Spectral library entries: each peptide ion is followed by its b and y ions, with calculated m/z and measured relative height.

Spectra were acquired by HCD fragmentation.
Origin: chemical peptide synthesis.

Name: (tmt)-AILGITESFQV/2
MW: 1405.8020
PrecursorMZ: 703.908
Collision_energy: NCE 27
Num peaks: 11
246.145 539 y2+
301.207 60 b1+
393.213 70 y3+
414.291 100 b2+
527.375 190 b3+
584.397 160 b4+
697.481 999 b5+
798.529 350 b6+
927.571 470 b7+
1014.603 789 b8+
1161.672 390 b9+

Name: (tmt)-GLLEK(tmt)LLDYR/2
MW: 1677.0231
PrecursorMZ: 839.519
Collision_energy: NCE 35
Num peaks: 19
175.119 60 y1+
287.192 20 b1+
338.182 999 y2+
400.276 30 b2+
453.209 20 y3+
500.334 10 b5++
513.360 20 b3+
518.821 20 y6++
556.876 20 b6++
613.418 10 b7++
642.402 40 b4+
670.931 70 b8++
679.377 10 y5+
752.463 20 b9++
999.660 20 b5+
1036.635 20 y6+
1112.744 10 b6+
1340.855 220 b8+
1503.919 10 b9+

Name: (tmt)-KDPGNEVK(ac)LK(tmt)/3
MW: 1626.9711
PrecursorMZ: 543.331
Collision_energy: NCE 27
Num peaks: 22
314.187 20 b4++
330.236 240 y3++
371.208 80 b5++
376.276 739 y1+
379.771 140 y4++
435.730 659 b6++
444.292 10 y5++
473.292 569 b2+
485.264 410 b7++
489.360 999 y2+
501.313 10 y6++
529.824 10 y7++
570.317 509 b8++
578.350 100 y8++
626.859 100 b9++
627.366 200 b4+
659.465 909 y3+
741.409 110 b5+
758.534 190 y4+
870.452 140 b6+
887.576 40 y5+
969.520 120 b7+

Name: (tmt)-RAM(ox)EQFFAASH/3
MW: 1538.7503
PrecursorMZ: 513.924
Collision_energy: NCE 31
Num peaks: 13
156.077 999 y1+
243.109 270 y2+
314.146 50 y3+
367.197 40 b4++
385.183 40 y4+
431.226 50 b5++
504.760 170 b6++
532.251 20 y5+
578.295 290 b7++
613.813 470 b8++
649.332 370 b9++
692.848 200 b10++
1008.513 10 b6+

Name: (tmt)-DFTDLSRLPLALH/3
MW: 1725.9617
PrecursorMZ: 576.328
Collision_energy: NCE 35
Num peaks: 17
156.077 999 y1+
269.161 100 y2+
340.198 30 y3+
345.197 50 b1+
492.266 20 b2+
510.322 50 y9++
532.782 100 b7++
550.335 20 y5+
589.324 90 b8++
593.313 10 b3+
637.851 40 b9++
694.393 280 b10++
708.340 180 b4+
729.911 849 b11++
786.453 380 b12++
821.424 30 b5+
1458.815 20 b11+

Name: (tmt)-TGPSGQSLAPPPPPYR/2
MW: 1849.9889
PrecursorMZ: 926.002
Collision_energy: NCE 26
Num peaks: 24
175.119 110 y1+
331.218 200 b1+
388.239 130 b2+
435.235 40 y3+
532.288 110 y4+
572.324 60 b4+
611.833 30 y11++
629.341 170 y5+
726.393 150 y6+
757.404 110 b6+
760.896 40 y15++
823.446 909 y7+
844.436 100 b7+
894.483 370 y8+
957.520 230 b8+
1007.567 50 y9+
1028.557 999 b9+
1094.599 100 y10+
1125.610 100 b10+
1222.658 70 y11+
1279.679 40 y12+
1319.716 20 b12+
1463.764 90 y14+
1520.786 120 y15+